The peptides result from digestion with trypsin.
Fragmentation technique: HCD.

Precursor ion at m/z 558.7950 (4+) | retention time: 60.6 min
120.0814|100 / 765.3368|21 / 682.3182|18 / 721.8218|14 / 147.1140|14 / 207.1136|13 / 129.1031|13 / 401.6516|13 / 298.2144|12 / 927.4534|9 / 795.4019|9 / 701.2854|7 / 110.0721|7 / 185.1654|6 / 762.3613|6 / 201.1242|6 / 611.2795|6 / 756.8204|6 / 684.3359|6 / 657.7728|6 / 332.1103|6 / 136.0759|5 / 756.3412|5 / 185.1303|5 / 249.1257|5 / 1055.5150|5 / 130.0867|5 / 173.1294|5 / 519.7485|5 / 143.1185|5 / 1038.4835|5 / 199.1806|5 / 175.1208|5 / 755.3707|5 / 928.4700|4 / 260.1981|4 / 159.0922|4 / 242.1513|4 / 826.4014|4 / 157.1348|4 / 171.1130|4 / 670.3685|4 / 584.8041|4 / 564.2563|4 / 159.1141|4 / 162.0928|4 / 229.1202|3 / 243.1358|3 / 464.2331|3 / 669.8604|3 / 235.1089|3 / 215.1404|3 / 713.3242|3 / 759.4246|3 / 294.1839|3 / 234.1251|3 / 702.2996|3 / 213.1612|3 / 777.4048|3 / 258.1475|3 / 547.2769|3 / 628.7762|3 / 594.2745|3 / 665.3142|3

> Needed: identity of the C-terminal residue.
K (lysine).

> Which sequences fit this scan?
SHGSIEALVGLIQTAAHGDVEK, probability 99%

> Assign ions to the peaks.
y1 +K: 147.1140
y5: 547.2769
y6 +H: 684.3359
y7 +A: 755.3707
y8 +A: 826.4014
y9 +T: 927.4534
y9 2+: 464.2331
y10 +Q: 1055.5150
y11 2+ +I: 584.8041
y13 2+ +GL: 669.8604
b6: 611.2795
b7 +A: 682.3182
b8 +L: 795.4019
y1-H2O: 129.1031
y1-NH3: 130.0867
y2-H2O: 258.1475
y10-NH3: 1038.4835
y10-NH3 2+: 519.7485
H immonium: 110.0721

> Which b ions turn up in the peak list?
b6, b7 and b8.

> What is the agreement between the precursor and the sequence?
A theoretical m/z of 558.7959 puts the error at -1.7 ppm.